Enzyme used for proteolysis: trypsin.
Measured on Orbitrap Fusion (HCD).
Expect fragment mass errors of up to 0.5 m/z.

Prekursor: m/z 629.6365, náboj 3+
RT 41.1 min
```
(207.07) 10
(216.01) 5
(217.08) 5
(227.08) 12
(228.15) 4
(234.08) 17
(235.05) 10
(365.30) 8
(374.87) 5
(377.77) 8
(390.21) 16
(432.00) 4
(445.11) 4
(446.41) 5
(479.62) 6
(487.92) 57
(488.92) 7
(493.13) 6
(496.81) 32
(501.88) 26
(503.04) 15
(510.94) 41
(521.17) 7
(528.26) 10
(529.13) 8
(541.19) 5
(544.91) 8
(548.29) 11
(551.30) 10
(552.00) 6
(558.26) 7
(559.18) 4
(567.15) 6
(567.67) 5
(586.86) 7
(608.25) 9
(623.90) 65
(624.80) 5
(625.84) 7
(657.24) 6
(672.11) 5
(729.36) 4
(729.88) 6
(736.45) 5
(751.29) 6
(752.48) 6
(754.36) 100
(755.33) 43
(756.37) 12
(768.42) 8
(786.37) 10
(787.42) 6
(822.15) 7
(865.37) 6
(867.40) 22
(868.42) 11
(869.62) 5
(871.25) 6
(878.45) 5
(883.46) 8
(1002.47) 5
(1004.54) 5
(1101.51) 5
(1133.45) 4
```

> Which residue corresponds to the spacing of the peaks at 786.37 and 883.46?
The gap comes to 97.09. The residue that fits is proline (P), residue mass 97.05.

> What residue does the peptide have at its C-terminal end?
Residue: lysine (K).

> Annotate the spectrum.
234.08 is y2 | 365.30 is y3 | 528.26 is y4 | 657.24 is y5 | 754.36 is y6 | 377.77 is y6++ | 867.40 is y7 | 1004.54 is y8 | 1101.51 is y9 | 551.30 is y9++ | 608.25 is y10++ | 729.36 is y12++ | 822.15 is y14++ | 548.29 is y14+++ | 786.37 is b7 | 883.46 is b8 | 510.94 is b9++ | 227.08 is b2-H2O | 541.19 is b5-H2O | 768.42 is b7-H2O | 865.37 is b8-H2O | 1002.47 is b9-H2O | 501.88 is b9-H2O++ | 623.90 is p-H2O+++ | 755.33 is y6 isotope | 787.42 is b7 isotope | 868.42 is y7 isotope

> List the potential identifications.
EDGKEINPHIPEYMSK (prob. 99%)

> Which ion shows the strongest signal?
mz=754.36; ion=y6; description=the last 6 residues (PEYMSK), charge 1+

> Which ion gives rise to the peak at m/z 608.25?
m/z 608.25 is labelled y10++, which refers to the last 10 residues (NPHIPEYMSK), charge 2+.

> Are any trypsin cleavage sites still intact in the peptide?
n = 1; after K4.

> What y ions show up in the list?
y2, y3, y4, y5, y6, y7, y8, y9, y10, y12 and y14.